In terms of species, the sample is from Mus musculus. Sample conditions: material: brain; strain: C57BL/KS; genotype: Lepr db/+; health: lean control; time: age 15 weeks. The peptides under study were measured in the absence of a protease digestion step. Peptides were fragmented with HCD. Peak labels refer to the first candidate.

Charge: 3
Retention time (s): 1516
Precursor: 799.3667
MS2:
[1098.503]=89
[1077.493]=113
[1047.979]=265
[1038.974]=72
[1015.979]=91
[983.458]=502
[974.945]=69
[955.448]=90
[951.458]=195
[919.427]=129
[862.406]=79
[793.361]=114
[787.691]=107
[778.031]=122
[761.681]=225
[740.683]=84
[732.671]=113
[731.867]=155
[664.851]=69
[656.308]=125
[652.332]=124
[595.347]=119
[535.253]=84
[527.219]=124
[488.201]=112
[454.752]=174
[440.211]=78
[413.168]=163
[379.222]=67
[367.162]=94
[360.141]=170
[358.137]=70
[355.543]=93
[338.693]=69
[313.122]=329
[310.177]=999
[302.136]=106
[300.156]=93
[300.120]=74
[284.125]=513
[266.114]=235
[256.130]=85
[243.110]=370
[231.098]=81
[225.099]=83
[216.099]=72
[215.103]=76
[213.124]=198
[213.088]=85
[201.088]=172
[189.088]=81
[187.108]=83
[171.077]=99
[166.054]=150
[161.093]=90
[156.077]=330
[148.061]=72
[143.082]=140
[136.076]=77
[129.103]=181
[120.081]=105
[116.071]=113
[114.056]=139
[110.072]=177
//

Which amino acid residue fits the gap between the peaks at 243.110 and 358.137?
The gap is 115.027, which matches aspartate (D), residue mass 115.027.

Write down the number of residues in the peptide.
Peptide length = 21 residues.

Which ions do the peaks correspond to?
y1 +H = 156.077; y2 +S = 243.110; y3 +D = 358.137; y12 2+ = 731.867; y14 2+ +NM[Oxidation] = 862.406; y15 2+ +N = 919.427; y17 2+ +GA = 983.458; y18 2+ +E = 1047.979; y19 2+ +T = 1098.503; y19 3+ = 732.671; y20 3+ +S = 761.681; b1 +[Acetyl]-A = 114.056; b2 +S = 201.088; b3 +T = 302.136; b5 +EG = 488.201; b17 2+ = 951.458; b19 2+ +HD = 1077.493; y2-H2O = 225.099; y17-NH3 2+ = 974.945; y18-CH4SO 2+ = 1015.979; y18-H2O 2+ = 1038.974; b3-H2O = 284.125; b4-H2O = 413.168; precursor-CH4SO 3+ = 778.031; precursor-H2O 3+ = 793.361; internal ST-CO = 161.093; internal ST-H2O = 171.077; internal ST = 189.088; internal TE-H2O = 213.088; internal TE = 231.098; Imm-H = 110.072

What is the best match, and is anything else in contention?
{"[Acetyl]-ASTEGANNM[Oxidation]PKQVEVRMHDSH": "near certain, 98%"}